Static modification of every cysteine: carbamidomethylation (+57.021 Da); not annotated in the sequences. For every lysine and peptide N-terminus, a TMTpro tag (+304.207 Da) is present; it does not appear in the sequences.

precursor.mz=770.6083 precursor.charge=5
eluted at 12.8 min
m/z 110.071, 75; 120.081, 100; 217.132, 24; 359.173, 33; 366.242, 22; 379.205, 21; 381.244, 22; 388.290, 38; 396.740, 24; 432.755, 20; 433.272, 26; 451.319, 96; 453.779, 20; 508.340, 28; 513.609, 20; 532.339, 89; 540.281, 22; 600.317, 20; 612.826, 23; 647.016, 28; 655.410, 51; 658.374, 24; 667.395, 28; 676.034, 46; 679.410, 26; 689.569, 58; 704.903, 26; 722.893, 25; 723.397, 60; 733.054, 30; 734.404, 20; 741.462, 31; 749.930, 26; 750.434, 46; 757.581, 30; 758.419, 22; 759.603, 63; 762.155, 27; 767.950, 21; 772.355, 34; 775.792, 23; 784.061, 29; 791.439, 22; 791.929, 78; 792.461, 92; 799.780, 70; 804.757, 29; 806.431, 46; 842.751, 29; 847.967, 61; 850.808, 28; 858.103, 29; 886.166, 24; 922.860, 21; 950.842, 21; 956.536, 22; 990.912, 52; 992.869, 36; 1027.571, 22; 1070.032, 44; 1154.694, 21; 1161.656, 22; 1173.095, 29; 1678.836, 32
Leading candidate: QVFGQTTIHQHIPFNWDSEFVQLHFGK
Confidence: 90%
Theoretical neutral mass: 3848.0084 Da; Backbone bonds with an ion: 12 of 26; From protein: Electrogenic aspartate/glutamate antiporter SLC25A13, mitochondrial (SLC25A13, Q9UJS0); Location: 114-140; Organism: Homo sapiens; Neutral mass: 3848.005 Da; Order not fixed by the main ion series: G4-Q10, P13-F14, N15-S18, E19-L23
Marked peaks: {"451.319": "y1+", "508.340": "y2+", "655.410": "y3+", "792.461": "y4+", "396.740": "y4++", "704.903": "y9++", "433.272": "b1+", "532.339": "b2+", "679.410": "b3+", "722.893": "b10++", "791.439": "b11++", "847.967": "b12++", "647.016": "b14+++", "1161.656": "b8-H2O+", "359.173": "PFN internal", "379.205": "IHQ internal", "110.071": "imm(H)", "120.081": "imm(F)"}

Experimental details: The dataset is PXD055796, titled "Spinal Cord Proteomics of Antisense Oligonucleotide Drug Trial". Derived from Homo sapiens. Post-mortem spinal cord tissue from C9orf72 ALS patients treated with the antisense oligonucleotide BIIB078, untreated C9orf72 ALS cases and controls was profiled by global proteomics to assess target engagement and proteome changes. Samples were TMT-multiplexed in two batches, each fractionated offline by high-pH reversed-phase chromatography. Conditions of this sample: run type: fraction series; material: spinal cord tissue; extract: high-pH reversed-phase peptide fraction; fraction: 25. The proteins underwent trypsin digestion. The instrument in this experiment was Orbitrap Astral; ions were fragmented by HCD.